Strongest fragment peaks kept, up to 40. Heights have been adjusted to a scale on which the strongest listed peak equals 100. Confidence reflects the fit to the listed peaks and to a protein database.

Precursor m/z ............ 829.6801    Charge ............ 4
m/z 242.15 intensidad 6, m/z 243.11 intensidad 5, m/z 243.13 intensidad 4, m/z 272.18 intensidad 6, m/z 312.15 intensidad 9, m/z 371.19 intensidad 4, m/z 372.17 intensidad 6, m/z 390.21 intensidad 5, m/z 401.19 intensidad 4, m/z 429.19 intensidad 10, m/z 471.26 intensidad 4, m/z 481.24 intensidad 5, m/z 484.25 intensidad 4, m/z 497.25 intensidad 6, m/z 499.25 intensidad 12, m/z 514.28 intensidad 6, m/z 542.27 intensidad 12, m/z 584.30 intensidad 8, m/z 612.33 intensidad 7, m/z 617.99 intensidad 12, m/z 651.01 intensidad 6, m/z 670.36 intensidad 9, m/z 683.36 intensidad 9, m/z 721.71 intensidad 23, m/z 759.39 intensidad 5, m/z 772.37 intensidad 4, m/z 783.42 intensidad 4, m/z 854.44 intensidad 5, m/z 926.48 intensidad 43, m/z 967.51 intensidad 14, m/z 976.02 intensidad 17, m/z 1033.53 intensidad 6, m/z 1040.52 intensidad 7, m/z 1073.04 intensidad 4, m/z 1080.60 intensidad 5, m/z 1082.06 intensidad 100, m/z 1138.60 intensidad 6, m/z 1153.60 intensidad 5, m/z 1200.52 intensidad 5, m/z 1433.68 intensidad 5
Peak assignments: 1082.06 is y24(2+), 926.48 is y21(2+), 721.71 is y24(3+), 976.02 is y22(2+), 967.51 is y11, 499.25 is b6, 617.99 is y21(3+), 429.19 is internal GGQW, 683.36 is y7, 312.15 is internal PDV, 584.30 is y6, 1040.52 is b11, 612.33 is b7, 372.17 is internal GQW, 242.15 is b3, 1033.53 is y23(2+), 1138.60 is y25(2+), 651.01 is y22(3+), 481.24 is b6-H2O, 1153.60 is b12, 759.39 is y25(3+), 1080.60 is y12, 854.44 is b10, 243.11 is internal GGQ, 390.21 is y4, 371.19 is b4, 243.13 is internal LE, 484.25 is y11(2+), 471.26 is a6, 1073.04 is y24-H2O(2+)
Top hit: GALEGALGGQWIPDVPVD(-h2o)GHGAGVIGGGIVGHGSAR - speculative
Neutral mass: 3314.691 Da

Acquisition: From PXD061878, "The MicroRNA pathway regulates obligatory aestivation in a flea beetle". Sample organism: Psylliodes chrysocephalus. Experimental condition: material: whole body, adult females (pool of 4). The protease here was trypsin. MS/MS on Q Exactive, fragmentation by HCD.